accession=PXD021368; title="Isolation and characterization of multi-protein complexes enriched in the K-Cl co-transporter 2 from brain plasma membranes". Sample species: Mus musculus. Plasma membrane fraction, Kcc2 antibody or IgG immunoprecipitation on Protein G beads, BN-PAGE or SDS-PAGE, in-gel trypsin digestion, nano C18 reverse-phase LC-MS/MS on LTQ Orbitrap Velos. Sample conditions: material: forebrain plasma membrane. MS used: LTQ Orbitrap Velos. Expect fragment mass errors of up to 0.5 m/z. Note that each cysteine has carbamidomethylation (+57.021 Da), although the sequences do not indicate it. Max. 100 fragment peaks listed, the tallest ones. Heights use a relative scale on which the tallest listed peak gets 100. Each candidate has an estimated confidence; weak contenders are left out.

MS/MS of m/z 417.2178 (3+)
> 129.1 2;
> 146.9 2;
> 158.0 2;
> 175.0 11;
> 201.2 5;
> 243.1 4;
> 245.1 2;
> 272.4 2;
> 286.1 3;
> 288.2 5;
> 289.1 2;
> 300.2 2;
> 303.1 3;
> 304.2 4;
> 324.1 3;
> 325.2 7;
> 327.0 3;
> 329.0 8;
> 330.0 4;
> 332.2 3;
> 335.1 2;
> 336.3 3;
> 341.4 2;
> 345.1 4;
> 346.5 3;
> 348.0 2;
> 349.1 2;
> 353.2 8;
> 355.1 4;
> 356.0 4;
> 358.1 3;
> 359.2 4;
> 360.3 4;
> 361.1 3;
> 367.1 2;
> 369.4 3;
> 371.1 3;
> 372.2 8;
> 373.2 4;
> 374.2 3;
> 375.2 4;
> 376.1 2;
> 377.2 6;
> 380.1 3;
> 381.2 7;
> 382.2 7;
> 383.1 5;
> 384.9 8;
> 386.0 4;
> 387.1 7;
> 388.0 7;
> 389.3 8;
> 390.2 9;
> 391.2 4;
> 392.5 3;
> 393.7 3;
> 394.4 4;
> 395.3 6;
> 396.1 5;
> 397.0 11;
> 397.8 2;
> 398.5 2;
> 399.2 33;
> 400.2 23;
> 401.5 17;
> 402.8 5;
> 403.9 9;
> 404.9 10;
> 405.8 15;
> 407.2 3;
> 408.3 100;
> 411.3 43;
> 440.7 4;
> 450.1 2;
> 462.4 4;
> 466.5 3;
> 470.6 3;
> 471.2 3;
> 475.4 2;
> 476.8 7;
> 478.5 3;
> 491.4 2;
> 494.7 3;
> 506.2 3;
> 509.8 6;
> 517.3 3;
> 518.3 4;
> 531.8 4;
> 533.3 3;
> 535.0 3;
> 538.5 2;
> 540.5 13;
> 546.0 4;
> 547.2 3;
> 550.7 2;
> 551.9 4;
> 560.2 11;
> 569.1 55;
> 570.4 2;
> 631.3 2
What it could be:
1. CQQELRFIR (confidence 20%)
2. CTLSKEWGLR (confidence 10%)
Peaks accounted for for the leading candidate: 175.0 is y1, 288.2 is y2, 353.2 is y5 2+, 399.2 is b3-H2O or b6-H2O 2+, 408.3 is b6 2+, 411.3 is parent-H2O 3+